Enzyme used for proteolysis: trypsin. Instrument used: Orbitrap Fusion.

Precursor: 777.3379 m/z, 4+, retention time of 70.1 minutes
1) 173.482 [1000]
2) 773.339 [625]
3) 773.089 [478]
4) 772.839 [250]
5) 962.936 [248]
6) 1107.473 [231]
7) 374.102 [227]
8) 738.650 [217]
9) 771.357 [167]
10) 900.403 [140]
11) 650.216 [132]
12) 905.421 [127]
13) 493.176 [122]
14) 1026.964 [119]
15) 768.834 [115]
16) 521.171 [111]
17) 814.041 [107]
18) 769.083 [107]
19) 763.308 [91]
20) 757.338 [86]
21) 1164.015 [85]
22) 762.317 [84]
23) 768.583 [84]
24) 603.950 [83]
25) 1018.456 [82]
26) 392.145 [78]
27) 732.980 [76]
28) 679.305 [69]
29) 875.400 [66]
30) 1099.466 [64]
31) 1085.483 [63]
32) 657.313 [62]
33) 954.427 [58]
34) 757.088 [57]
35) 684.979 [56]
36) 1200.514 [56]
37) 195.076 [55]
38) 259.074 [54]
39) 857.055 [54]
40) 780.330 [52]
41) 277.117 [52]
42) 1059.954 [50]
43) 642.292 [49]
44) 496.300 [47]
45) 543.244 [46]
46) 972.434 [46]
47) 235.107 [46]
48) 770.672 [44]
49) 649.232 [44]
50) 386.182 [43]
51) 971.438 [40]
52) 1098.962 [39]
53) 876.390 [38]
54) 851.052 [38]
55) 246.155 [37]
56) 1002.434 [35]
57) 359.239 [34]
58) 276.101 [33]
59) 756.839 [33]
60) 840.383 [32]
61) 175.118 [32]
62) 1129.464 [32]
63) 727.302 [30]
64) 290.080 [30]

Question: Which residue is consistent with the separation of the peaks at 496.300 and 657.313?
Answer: With a residue mass of 161.015, cysteine (C) with carboxymethylation matches the gap of 161.013.

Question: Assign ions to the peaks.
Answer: 175.118 (y1 +R), 246.155 (y2 +A), 359.239 (y3 +L), 496.300 (y4 +H), 657.313 (y5 +C(+58.01)), 771.357 (y6 +N), 386.182 (y6++), 900.403 (y7 +E), 971.438 (y8 +A), 1085.483 (y9 +N), 543.244 (y9++), 1200.514 (y10 +D), 905.421 (y16++), 603.950 (y16+++), 962.936 (y17++ +N(+0.98)), 642.292 (y17+++), 1026.964 (y18++ +Q), 684.979 (y18+++), 1107.473 (y19++ +C(+58.01)), 738.650 (y19+++), 1164.015 (y20++ +L), 814.041 (y21+++ +L), 857.055 (y22+++ +E), 276.101 (b2 +QM(+15.99)), 780.330 (b6), 1018.456 (y18-NH3++), 1098.962 (y19-NH3++), 259.074 (b2-NH3), 374.102 (b3-NH3), 521.171 (b4-NH3), 649.232 (b5-H2O), 650.216 (b5-NH3), 762.317 (b6-H2O), 875.400 (b7-H2O), 876.390 (b7-NH3), 1002.434 (b17-H2O++), 1059.954 (b18-NH3++), 772.839 (parent-H2O++++), 773.089 (parent-NH3++++), 277.117 (internal FE), 290.080 (internal C(+58.01)Q), 392.145 (internal DFE), 773.339 (parent-NH3++++ isotope), 972.434 (y8 isotope), 1099.466 (y19-NH3++ isotope)

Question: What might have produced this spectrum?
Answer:
- QM(+15.99)DFELLC(+58.01)QN(+0.98)GAREPVDNAENC(+58.01)HLAR - 0.99

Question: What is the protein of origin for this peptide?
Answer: Serotransferrin (TF, P09571), residues 565 to 590 (shared; other genes: 24).

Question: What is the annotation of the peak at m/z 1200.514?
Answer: The annotation at m/z 1200.514 is y10, which stands for the last 10 residues (DNAENCHLAR), charge 1+.